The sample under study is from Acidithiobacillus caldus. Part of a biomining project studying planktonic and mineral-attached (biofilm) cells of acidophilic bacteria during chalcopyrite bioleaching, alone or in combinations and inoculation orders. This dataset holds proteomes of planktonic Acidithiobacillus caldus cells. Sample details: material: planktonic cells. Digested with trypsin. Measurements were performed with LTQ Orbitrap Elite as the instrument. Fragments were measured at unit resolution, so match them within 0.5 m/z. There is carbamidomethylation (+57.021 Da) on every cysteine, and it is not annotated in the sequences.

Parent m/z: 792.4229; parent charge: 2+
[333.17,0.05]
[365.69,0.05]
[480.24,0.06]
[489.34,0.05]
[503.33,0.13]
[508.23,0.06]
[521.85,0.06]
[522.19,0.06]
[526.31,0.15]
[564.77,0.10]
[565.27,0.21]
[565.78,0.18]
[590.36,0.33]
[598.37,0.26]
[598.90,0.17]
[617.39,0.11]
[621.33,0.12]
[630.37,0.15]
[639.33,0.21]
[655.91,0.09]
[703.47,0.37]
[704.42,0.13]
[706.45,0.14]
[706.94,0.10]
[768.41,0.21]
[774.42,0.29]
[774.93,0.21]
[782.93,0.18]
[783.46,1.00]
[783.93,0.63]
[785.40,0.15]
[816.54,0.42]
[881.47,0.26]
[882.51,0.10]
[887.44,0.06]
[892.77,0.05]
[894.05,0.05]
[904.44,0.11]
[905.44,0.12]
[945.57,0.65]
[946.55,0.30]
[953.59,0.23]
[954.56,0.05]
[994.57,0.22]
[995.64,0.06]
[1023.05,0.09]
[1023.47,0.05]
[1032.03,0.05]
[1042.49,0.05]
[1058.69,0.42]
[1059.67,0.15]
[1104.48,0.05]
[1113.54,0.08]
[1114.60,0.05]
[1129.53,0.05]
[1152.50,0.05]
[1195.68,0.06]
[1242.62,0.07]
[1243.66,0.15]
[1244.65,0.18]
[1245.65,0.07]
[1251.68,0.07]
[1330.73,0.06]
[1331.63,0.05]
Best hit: ATTDHLEILSGLASR
Confidence: 0.99
Modifications: none
Backbone bonds with an ion: 10 of 14
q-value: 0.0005
Peak annotations: y3 +ASR (333.17), y5 +GL (503.33), y6 +S (590.36), y7 +L (703.47), y8 +I (816.54), y9 +E (945.57), y10 +L (1058.69), y11 +H (1195.68), y11++ (598.37), y12++ +D (655.91), y13++ +T (706.45), b5 (526.31), b6 +L (639.33), b7 +E (768.41), b8 +I (881.47), b9 +L (994.57), b12 +SGL (1251.68), b5-H2O (508.23), b6-H2O (621.33), precursor-H2O++ (783.46), y7 M+1 (704.42), b8 M+1 (882.51), y9 M+1 (946.55), b9 M+1 (995.64), y10 M+1 (1059.67)